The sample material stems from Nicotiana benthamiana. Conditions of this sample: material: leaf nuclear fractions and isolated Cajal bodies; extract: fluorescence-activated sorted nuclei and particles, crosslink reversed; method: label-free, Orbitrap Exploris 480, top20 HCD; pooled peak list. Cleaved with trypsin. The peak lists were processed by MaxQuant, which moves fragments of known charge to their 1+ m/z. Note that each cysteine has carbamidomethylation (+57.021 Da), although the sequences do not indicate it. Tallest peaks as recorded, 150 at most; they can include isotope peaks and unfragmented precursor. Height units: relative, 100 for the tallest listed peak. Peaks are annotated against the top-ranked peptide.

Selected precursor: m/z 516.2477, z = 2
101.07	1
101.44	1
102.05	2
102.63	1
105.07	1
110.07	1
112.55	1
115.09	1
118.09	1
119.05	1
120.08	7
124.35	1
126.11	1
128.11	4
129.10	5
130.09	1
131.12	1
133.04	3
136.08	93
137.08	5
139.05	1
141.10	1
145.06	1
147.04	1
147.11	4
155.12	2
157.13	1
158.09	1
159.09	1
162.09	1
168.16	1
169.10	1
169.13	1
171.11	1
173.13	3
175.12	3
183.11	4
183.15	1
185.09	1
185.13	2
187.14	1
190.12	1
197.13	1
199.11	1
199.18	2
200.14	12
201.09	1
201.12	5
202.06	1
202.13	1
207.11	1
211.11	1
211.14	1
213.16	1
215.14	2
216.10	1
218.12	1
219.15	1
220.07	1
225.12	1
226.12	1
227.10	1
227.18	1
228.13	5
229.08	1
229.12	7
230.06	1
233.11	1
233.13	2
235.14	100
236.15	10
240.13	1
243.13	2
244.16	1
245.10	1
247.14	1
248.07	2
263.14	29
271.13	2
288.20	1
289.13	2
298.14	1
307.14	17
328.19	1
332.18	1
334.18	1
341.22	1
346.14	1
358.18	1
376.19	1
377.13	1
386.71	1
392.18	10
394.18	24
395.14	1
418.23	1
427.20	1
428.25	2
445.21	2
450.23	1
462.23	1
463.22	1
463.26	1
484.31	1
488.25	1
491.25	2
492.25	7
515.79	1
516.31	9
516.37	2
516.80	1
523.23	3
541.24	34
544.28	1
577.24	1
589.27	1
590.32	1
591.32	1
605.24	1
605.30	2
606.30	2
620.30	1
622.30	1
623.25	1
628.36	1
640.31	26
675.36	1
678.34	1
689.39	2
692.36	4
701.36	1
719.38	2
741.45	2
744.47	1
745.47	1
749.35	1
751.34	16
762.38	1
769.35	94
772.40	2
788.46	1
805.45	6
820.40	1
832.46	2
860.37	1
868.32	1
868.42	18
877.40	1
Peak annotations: [(102.05, "imm(E)"), (120.08, "imm(F)"), (129.10, "y1-H2O"), (130.09, "y1-NH3"), (133.04, "imm(C(cam))"), (136.08, "imm(Y)"), (137.08, "imm(Y) M+1"), (147.11, "y1"), (201.12, "VE-CO internal"), (202.13, "VE-CO internal M+1"), (211.11, "VE-H2O internal"), (219.15, "VF-CO internal"), (220.07, "SC-CO internal"), (229.12, "VE internal"), (230.06, "SC-H2O internal"), (235.14, "a2"), (236.15, "a2 M+1"), (247.14, "VF internal"), (248.07, "SC internal"), (263.14, "b2"), (271.13, "y4²⁺"), (289.13, "y2-H2O"), (307.14, "y2"), (328.19, "VEV internal"), (334.18, "VFS internal"), (358.18, "EVF-H2O internal"), (376.19, "EVF internal"), (377.13, "FSC-H2O internal"), (392.18, "b3"), (394.18, "y3"), (395.14, "FSC internal"), (463.22, "EVFS internal"), (463.26, "a4"), (491.25, "b4"), (523.23, "y4-H2O"), (541.24, "y4"), (622.30, "y5-H2O"), (640.31, "y5"), (751.34, "y6-H2O"), (769.35, "y6"), (868.42, "y7")]
Sequence: YVEVFSCK
ID confidence: 0.99
Formula: C47H70N10O14S; Calculated mass: 1030.4794 Da; Matched intensity: 79%; Bonds covered: 7 of 7; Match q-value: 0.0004; Observed mass: 1030.481 Da